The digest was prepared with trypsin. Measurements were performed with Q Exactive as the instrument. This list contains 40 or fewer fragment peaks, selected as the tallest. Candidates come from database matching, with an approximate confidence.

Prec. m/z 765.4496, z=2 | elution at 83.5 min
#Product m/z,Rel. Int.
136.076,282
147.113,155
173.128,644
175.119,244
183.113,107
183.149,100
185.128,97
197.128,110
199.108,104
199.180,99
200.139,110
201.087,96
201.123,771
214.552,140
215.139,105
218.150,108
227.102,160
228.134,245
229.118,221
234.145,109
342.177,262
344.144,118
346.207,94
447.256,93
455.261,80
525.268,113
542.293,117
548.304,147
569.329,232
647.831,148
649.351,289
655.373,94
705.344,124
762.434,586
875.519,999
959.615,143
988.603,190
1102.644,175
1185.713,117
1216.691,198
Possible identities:
- SILNNIILTTTGAAK (high)
Molecular formula: C67H120N18O22 | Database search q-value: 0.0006 | Neutral mass: 1528.885 Da | Order not fixed by the main ion series: S1-I2, G12-A13
Fragment assignments: 147.11 y1; 173.13 a2; 183.11 b2-H2O; 197.13 internal LT-H2O; 200.14 y2-H2O; 201.12 b2; 215.14 internal LT; 218.15 y2; 228.13 internal LN; 342.18 internal LNN; 346.21 y4; 447.26 y5; 455.26 internal ILNN; 525.27 b5-NH3; 542.29 b5; 548.30 y6; 649.35 y7; 655.37 b6; 762.43 y8; 875.52 y9; 988.60 y10; 1102.64 y11; 1216.69 y12